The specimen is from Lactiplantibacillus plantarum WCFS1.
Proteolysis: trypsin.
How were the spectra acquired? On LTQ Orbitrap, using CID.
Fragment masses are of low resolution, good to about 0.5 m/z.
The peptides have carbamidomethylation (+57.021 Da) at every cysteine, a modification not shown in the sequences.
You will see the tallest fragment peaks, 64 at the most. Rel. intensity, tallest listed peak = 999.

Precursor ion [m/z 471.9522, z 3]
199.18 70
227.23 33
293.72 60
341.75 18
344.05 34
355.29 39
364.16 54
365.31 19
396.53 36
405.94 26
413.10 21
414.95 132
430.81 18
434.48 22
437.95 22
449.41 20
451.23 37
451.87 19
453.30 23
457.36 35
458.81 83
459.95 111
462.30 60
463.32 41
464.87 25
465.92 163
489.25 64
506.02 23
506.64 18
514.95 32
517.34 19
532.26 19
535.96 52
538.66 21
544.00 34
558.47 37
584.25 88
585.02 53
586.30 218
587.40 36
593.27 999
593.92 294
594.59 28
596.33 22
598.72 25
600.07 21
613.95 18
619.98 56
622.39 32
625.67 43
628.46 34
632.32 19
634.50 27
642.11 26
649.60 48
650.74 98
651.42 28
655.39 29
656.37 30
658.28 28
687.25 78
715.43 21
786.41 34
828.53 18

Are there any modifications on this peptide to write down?
No.

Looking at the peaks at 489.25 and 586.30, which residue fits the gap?
Gap of 97.05 observed, consistent with residue mass 97.05 for proline (P).

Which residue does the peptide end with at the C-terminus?
The residue is lysine (K).

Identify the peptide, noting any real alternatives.
LGKNSKVTPGIATK [confident, 99%]

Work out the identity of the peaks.
mz,ion
413.10,b4+
414.95,b8++
465.92,parent-H2O+++
489.25,y5+
584.25,b12++
586.30,y6+
587.40,y6+ M+1
622.39,y12++
628.46,b6+
650.74,y13++
687.25,y7+
786.41,y8+
828.53,b8+

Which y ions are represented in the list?
y5, y6, y7, y8, y12 and y13.